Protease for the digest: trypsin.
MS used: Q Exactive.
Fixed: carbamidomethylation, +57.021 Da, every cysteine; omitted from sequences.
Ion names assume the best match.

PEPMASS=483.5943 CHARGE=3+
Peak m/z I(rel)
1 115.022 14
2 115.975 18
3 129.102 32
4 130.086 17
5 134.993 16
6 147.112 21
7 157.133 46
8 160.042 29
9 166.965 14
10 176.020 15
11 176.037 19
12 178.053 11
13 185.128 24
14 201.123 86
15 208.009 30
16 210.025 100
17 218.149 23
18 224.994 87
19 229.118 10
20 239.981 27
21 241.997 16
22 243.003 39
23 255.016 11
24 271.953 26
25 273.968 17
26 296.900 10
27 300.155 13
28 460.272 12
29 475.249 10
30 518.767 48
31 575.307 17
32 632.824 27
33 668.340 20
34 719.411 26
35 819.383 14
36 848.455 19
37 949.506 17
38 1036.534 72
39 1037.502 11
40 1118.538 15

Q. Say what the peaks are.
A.
y1 +K 147.11
y2 +A 218.15
y4 +EL 460.27
y6 +MK 719.41
y7 +E 848.46
y8 +T 949.51
y8 2+ 475.25
y9 +S 1036.53
y9 2+ 518.77
y10 2+ +I 575.31
y11 2+ +D 632.82
y12 2+ +A 668.34
b2 +LA 185.13
b3 +D 300.16
b10 1118.54
y1-H2O 129.10
y1-NH3 130.09
y2-NH3 201.12
a2 157.13
internal DI 229.12

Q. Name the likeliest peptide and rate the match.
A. LADISTEMKELAK (99%)